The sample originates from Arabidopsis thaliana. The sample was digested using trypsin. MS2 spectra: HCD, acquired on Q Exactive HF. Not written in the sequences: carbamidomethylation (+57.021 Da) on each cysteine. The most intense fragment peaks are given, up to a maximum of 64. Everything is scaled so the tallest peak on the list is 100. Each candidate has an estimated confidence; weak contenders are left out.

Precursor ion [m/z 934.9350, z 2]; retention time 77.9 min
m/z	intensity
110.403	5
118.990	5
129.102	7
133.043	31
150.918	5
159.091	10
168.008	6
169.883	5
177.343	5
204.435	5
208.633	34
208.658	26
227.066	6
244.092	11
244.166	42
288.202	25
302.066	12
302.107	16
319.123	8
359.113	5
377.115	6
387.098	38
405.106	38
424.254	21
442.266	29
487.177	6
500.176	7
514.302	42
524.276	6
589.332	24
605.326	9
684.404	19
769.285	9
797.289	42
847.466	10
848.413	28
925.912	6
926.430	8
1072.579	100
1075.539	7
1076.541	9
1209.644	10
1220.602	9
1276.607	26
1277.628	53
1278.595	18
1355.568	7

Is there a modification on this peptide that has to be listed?
Yes, the following: acetylation on the N-terminus.

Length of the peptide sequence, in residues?
Number of residues: 15.

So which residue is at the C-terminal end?
R = arginine.

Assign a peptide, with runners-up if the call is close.
#1 [+42.0106]-MDQDQHPQYGIPELR (confidence 99%)

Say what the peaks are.
  1072.579 y9+
  797.289 b6+
  514.302 y4+
  848.413 y14++
  288.202 y2+
  684.404 y6+
  1209.644 y10+
  847.466 y7+
  605.326 y10++
  926.430 p-NH3++
  1355.568 b11+
  487.177 internal DQDQ
Looks chimeric with: EDCWGGSNLGSDFPTPK [z=2] - y2+ 244.166, b3+ 405.106, y4+ 442.266, y5+ 589.332, y10+ 1075.539